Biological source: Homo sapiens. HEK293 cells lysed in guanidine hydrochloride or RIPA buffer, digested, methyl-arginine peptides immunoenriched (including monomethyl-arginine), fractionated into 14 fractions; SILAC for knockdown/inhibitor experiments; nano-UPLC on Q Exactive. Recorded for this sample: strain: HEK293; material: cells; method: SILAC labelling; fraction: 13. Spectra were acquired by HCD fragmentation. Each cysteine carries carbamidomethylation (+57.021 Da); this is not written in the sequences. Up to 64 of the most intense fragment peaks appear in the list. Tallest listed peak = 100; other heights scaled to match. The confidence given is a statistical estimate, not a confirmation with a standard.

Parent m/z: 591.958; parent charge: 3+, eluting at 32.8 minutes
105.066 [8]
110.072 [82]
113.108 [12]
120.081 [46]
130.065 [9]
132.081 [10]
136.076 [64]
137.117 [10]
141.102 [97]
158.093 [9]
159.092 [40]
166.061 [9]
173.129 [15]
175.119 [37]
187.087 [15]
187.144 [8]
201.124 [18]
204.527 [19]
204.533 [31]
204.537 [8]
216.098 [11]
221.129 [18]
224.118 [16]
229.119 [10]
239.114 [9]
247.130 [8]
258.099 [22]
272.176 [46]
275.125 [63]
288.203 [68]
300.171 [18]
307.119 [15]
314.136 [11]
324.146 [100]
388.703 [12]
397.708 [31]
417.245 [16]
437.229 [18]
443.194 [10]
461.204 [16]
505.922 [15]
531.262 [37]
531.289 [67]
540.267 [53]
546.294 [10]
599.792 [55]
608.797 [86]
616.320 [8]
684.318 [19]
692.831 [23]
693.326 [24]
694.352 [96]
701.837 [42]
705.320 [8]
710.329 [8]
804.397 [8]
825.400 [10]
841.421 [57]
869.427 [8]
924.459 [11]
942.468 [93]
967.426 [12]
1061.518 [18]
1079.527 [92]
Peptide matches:
  EKIWHHTFYNELR via the M+1 peak - leaning, 75%
Measured neutral mass: 1772.852 Da (M+1 peak)
Ion assignments:
110.072,imm H
120.081,imm F
136.076,imm Y
158.093,y1-NH3
159.092,imm W
175.119,y1
239.114,internal-HT
247.130,internal-HH-CO
272.176,internal-IW-CO
275.125,internal-HH
288.203,y2
300.171,internal-IW
324.146,internal-WH
417.245,y3
437.229,internal-IWH
461.204,internal-WHH
505.922,y11³⁺
531.289,y4
599.792,y9-H2O²⁺
608.797,y9²⁺
692.831,y10-H2O²⁺
693.326,y10-NH3²⁺
694.352,y5
701.837,y10²⁺
841.421,y6
924.459,y7-H2O
942.468,y7